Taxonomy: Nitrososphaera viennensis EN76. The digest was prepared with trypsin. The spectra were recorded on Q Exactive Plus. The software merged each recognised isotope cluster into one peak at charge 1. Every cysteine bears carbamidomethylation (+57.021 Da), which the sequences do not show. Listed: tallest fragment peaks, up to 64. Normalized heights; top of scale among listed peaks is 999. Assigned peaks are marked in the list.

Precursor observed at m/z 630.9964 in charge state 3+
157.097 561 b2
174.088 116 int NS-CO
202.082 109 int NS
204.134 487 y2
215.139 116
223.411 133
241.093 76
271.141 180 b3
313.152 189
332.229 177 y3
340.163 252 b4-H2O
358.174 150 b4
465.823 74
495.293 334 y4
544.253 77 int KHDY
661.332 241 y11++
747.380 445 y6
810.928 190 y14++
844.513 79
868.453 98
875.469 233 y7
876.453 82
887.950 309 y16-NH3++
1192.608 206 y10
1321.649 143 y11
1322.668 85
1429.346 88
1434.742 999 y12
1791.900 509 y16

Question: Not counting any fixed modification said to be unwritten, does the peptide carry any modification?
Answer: Modifications to report: none.

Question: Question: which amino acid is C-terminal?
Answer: K = lysine.

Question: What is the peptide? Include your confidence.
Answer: VGNSVLESMVKHDYKGK (99%)

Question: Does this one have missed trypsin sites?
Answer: The count is 2, after K11 and K15.